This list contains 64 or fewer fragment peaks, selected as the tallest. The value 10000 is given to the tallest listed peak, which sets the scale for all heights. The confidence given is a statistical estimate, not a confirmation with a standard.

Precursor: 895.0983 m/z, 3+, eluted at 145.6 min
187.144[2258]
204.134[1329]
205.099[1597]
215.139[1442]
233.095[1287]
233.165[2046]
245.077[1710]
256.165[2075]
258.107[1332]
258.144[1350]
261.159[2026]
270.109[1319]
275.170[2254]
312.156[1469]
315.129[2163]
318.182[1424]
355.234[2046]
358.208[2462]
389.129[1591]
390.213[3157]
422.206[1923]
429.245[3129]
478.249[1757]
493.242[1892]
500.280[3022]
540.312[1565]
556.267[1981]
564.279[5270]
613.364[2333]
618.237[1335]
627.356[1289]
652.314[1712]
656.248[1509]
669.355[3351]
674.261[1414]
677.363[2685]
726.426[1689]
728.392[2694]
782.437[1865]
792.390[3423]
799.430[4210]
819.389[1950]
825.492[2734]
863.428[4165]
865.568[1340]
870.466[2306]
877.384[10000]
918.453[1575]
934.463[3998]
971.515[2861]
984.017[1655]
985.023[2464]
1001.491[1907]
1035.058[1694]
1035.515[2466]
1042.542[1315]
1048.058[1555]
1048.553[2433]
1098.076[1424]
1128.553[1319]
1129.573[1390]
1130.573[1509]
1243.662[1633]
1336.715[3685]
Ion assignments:
m/z 275.170: y3 +GAK
m/z 422.206: y4 +M[+15.9949]
m/z 493.242: y5 +A
m/z 564.279: y6 +A
m/z 677.363: y7 +I
m/z 792.390: y8 +D
m/z 863.428: y9 +A
m/z 934.463: y10 +A
m/z 1035.515: y11 +T
m/z 261.159: b2 +LF
m/z 318.182: b3 +G
m/z 819.389: b8
m/z 918.453: b9 +V
m/z 258.144: y3-NH3
m/z 358.208: y4-CH4SO
m/z 429.245: y5-CH4SO
m/z 500.280: y6-CH4SO
m/z 613.364: y7-CH4SO
m/z 728.392: y8-CH4SO
m/z 799.430: y9-CH4SO
m/z 870.466: y10-CH4SO
m/z 971.515: y11-CH4SO
m/z 1001.491: b10-H2O
m/z 233.165: a2
m/z 256.165: int(IAA)
m/z 258.107: int(AAD)
m/z 389.129: int(GSDE)
Best match: LFGSEGVEVTIGSDEQTAADIAAM[+15.9949]GAK
Assignment confidence: 99%
Error: +1.4 ppm; Share of listed intensity explained: 48%; Bond coverage: 13 of 26; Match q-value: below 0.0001; Protein match: Es1 family protein (CT1680, Q8KBV2); Protein positions: 145-171; Organism: Chlorobaculum tepidum; Observed mass: 2682.273 Da

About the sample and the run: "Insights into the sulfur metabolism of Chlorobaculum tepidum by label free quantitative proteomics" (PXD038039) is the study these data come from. The analysed material came from Chlorobaculum tepidum TLS. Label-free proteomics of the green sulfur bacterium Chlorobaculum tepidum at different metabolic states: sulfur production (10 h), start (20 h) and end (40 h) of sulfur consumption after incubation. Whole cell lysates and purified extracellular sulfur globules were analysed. Sample conditions: material: whole cell lysate; time: 40 hours post incubation. Protease: trypsin. Fragmentation was done with HCD.